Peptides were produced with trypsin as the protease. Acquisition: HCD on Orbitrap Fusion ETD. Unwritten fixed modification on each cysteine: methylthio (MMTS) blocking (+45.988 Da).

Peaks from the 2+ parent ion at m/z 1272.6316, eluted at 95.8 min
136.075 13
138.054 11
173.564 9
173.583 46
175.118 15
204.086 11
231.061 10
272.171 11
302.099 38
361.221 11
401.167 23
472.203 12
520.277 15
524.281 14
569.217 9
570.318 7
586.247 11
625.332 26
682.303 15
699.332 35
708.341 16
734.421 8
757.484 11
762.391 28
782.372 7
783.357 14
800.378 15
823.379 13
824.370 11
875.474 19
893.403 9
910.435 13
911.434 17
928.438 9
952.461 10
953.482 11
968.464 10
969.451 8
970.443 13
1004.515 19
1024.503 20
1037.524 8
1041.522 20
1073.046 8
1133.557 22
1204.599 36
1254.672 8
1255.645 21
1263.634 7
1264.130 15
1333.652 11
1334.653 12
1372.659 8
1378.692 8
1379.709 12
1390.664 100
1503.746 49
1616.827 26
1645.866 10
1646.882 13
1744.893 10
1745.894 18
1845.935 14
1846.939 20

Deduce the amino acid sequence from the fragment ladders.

Given a precursor m/z of 1272.6316 and a charge of 2+, the neutral mass equals 2543.249 Da.

y ions, from the C-terminus, starting at water plus a proton (19.018):
y1 175.118: +156.100 = R
y3 361.221: +186.103 = tentatively S + V, order unknown
y4 524.281: +163.060 = Y
y5 625.332: +101.051 = T
y6 762.391: +137.059 = H
y7 875.474: +113.083 = L/I
y8 1004.515: +129.041 = E
y9 1133.557: +129.042 = E
y10 1204.599: +71.042 = A
y? 1390.664: +186.065 = tentatively W, or A + D, or E + G, order unknown
y? 1503.746: +113.082 = L/I
y? 1616.827: +113.081 = L/I
y? 1744.893: +128.066 = Q
y? 1845.935: +101.042 = T
Final y -> MH+: 698.32 = an open gap

b ladder, read from the N-terminal end, beginning with a proton (1.007):
b2 231.061: +230.054 = a mass that would fit D + D
b3 302.099: +71.038 = A
b4 401.167: +99.068 = V
b5 472.203: +71.036 = A
b6 586.247: +114.044 = N
b7 699.332: +113.085 = L/I
b8 800.378: +101.046 = T
b9 928.438: +128.060 = Q
b10 1041.522: +113.084 = L/I

These singly charged ions give only part of the sequence: [230.054]AVANLTQLL[186.065]AEELHTY[186.103]R. Read L as L or I.

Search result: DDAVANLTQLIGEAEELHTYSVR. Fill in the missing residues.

DD accounts for the 230.054 gap (calc. 230.054).
GE accounts for the 186.065 gap (calc. 186.064).
SV accounts for the 186.103 gap (calc. 186.100).
Peptide mass: 2543.250 Da (calculated).

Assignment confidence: 0.99
Peak labels: Imm-Y = 136.075 | y(1) = 175.118 | b(2) = 231.061 | b(3) = 302.099 | y(3) = 361.221 | b(4) = 401.167 | b(5) = 472.203 | y(4) = 524.281 | b(6)-NH3 = 569.217 | b(6) = 586.247 | y(5) = 625.332 | b(7)-NH3 = 682.303 | b(7) = 699.332 | y(6) = 762.391 | b(8)-H2O = 782.372 | b(8)-NH3 = 783.357 | b(8) = 800.378 | y(7) = 875.474 | b(9)-H2O = 910.435 | b(9) = 928.438 | y(8) = 1004.515 | b(10)-NH3 = 1024.503 | b(10) = 1041.522 | y(9) = 1133.557 | y(10) = 1204.599 | p-H2O 2+ = 1263.634 | p-NH3 2+ = 1264.130 | y(12)-H2O = 1372.659 | y(12) = 1390.664 | y(13) = 1503.746 | y(14) = 1616.827 | y(15) = 1744.893 | y(15) M+1 = 1745.894 | y(16) = 1845.935 | y(16) M+1 = 1846.939